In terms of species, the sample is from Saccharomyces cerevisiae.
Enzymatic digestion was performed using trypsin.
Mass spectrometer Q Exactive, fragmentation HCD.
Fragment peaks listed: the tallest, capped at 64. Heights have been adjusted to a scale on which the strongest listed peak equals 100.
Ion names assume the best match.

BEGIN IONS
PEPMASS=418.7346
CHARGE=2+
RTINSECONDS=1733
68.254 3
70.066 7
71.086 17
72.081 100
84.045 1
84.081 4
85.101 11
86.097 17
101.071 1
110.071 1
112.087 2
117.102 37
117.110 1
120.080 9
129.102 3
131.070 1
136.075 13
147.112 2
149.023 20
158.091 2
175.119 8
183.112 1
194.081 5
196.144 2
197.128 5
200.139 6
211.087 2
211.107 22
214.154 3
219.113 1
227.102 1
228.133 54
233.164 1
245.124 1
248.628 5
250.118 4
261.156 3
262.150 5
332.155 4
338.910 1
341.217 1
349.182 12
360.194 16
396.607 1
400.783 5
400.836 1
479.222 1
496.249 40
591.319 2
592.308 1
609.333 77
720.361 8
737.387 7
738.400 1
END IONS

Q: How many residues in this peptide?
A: Number of residues: 7.

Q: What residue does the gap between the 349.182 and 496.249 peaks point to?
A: The spacing of 147.067 matches phenylalanine (F), whose residue mass is 147.068.

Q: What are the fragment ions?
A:
  175.119 y1 +R
  262.150 y2 +S
  349.182 y3 +S
  496.249 y4 +F
  248.628 y4(2+)
  609.333 y5 +I
  737.387 y6 +Q
  228.133 b2 +VQ
  341.217 b3 +I
  158.091 y1-NH3
  245.124 y2-NH3
  332.155 y3-NH3
  479.222 y4-NH3
  591.319 y5-H2O
  592.308 y5-NH3
  720.361 y6-NH3
  360.194 y6-H2O(2+)
  211.107 b2-NH3
  200.139 a2
  72.081 imm(V)
  84.045 imm(Q-NH3)
  86.097 imm(L/I)
  101.071 imm(Q)
  112.087 imm(R-NH3)
  120.080 imm(F)

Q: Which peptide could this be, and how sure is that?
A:
1. VQIFSSR, 99%

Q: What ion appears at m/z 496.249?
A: m/z 496.249 corresponds to y4, i.e. the last 4 residues (FSSR), charge 1+.

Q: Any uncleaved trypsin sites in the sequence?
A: It has none.